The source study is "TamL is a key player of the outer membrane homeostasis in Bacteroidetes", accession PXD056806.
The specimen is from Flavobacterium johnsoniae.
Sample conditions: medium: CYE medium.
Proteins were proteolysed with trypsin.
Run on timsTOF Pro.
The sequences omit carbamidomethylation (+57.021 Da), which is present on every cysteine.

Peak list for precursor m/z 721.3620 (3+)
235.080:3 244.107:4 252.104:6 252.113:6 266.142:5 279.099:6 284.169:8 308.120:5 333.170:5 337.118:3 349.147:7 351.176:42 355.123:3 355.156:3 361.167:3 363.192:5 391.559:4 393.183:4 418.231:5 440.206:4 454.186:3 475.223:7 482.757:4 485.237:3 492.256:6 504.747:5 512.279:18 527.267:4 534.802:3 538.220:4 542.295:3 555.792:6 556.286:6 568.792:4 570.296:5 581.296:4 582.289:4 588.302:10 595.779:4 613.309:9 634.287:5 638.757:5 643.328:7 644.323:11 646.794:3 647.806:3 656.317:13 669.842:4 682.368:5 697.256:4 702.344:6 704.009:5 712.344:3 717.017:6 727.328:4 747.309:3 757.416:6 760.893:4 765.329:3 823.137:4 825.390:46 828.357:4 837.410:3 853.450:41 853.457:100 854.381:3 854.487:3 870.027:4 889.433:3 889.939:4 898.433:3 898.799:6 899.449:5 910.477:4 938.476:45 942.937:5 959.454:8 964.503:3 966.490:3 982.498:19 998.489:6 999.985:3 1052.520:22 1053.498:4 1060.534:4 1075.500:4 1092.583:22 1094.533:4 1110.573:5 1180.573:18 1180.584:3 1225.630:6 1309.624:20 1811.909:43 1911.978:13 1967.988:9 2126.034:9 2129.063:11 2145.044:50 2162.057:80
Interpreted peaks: 235.080: b2-NH3; 252.113: b2; 279.099: int. YD; 284.169: y2; 333.170: b3-H2O; 351.176: b3; 418.231: y7-H2O^2; 475.223: int. PVYD; 482.757: y8-H2O^2; 485.237: int. LNQE; 512.279: y4; 555.792: y9^2; 570.296: int. PLMDI; 588.302: int. PVYDL; 643.328: y5; 646.794: b11-NH3^2; 702.344: int. PVYDLN; 825.390: b7; 853.457: y7; 910.477: a8; 938.476: b8; 964.503: y8-H2O; 982.498: y8; 999.985: b17-NH3^2; 1052.520: b9; 1110.573: y9; 1180.573: b10; 1309.624: b11; 1811.909: y15
Best candidate: NHVPVYDLNQEPLMDIHK
Est. probability: 99%
Theoretical neutral mass: 2161.0626 Da; Intensity explained: 47%; Backbone bonds with an ion: 10 of 17; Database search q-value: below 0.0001; Order not shown by the fragments: N1-H2, P4-D7, P12-L13, D15-I16, H17-K18